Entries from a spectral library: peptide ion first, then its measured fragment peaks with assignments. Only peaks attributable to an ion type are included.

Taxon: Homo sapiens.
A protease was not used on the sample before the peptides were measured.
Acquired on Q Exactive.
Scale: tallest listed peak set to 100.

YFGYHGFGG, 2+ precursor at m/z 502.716
76.040	2	y1+
110.072	22	Imm-H
120.081	35	Imm-F
133.061	3	y2+
136.076	100	Imm-Y
177.102	2	internal-FG-CO
195.088	8	internal-HG
205.097	3	internal-FG
283.144	32	a2+
301.131	3	internal-YH
311.139	2	b2+
342.156	3	internal-HGF
358.151	14	internal-GYH
415.172	12	internal-GYHG
456.201	2	b8-H2O++
474.210	17	y5+
505.221	5	internal-FGYH
637.276	3	y6+
694.294	14	y7+
841.363	10	y8+
P(correct): 0.99

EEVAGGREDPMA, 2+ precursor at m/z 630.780
102.055	22	a1+
104.053	13	Imm-M
213.087	16	internal-DP
221.095	6	y2+
231.098	44	a2+
241.082	32	b2-H2O+
259.092	67	b2+
318.148	14	y3+
340.150	32	b3-H2O+
358.159	7	b3+
458.199	8	internal-GRED
586.258	79	b11++
775.345	9	y7+
814.353	9	y8-H2O+
832.363	70	y8+
903.399	100	y9+
925.401	70	b9-H2O+
943.413	39	b9+
1002.466	41	y10+
1022.450	10	b10-H2O+
1040.464	6	b10+
P(correct): 0.99

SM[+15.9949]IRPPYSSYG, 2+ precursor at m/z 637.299
136.076	100	Imm-Y
223.108	19	internal-YS-CO
235.075	13	b2+
239.103	25	y2+
251.103	7	internal-YS
440.262	10	b4-CH4SO+
504.260	20	b4+
601.314	9	b5+
670.371	5	a6+
698.372	5	b6+
770.333	13	y7+
797.433	7	b7-CH4SO+
833.437	17	a7+
861.430	19	b7+
884.466	9	b8-CH4SO+
920.463	6	a8+
926.444	9	y8+
930.454	15	b8-H2O+
948.464	18	b8+
971.496	23	b9-CH4SO+
1007.499	19	a9+
1017.485	38	b9-H2O+
1035.496	36	b9+
1039.522	12	y9+
P(correct): 0.99